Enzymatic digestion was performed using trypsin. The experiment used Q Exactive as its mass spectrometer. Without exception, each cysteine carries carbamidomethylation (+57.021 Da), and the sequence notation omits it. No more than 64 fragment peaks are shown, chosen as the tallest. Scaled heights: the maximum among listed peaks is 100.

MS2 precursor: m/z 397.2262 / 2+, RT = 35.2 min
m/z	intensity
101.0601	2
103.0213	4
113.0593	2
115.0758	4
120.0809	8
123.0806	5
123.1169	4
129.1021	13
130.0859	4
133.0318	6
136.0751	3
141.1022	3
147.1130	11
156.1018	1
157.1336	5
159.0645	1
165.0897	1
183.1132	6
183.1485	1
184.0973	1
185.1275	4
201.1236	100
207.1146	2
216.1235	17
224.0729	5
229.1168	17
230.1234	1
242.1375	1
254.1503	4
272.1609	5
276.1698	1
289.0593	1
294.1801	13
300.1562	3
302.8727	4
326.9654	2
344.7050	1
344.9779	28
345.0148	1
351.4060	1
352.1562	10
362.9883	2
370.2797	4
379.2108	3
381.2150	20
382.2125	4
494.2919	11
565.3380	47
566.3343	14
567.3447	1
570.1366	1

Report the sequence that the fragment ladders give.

Precursor record: m/z 397.2262 | charge 2+ | neutral mass 792.438 Da.

y fragments, read from the C-terminus, starting with one water and one proton (19.018):
y1 147.1130: +128.0952 = K
y2 294.1801: +147.0671 = F
y3 381.2150: +87.0349 = S
y4 494.2919: +113.0769 = L/I
y5 565.3380: +71.0461 = A
Between the last y ion and the whole peptide (MH+): 228.11 = possibly D + L/I, or E + V, or M + P

The b series is read from the N-terminus and starts from a proton (1.007):
b2 229.1168: +228.1095 = possibly D + L/I, or E + V, or M + P
b3 300.1562: +71.0394 = A

Combined: [gap 228.1095]ALSFK. These steps give only the mass of each gap. L is written for L/I.

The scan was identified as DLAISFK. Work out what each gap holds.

228.1095: DL, 228.111 by calculation
Peptide mass: 792.438 Da (calculated).

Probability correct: 0.95
Annotation: 147.1130 [y(1)], 294.1801 [y(2)], 381.2150 [y(3)], 494.2919 [y(4)], 565.3380 [y(5)], 229.1168 [b(2)], 300.1562 [b(3)], 129.1021 [y(1)-H2O], 130.0859 [y(1)-NH3], 276.1698 [y(2)-H2O], 201.1236 [a(2)], 272.1609 [a(3)], 157.1336 [int. LA-CO], 185.1275 [int. LA], 120.0809 [imm F]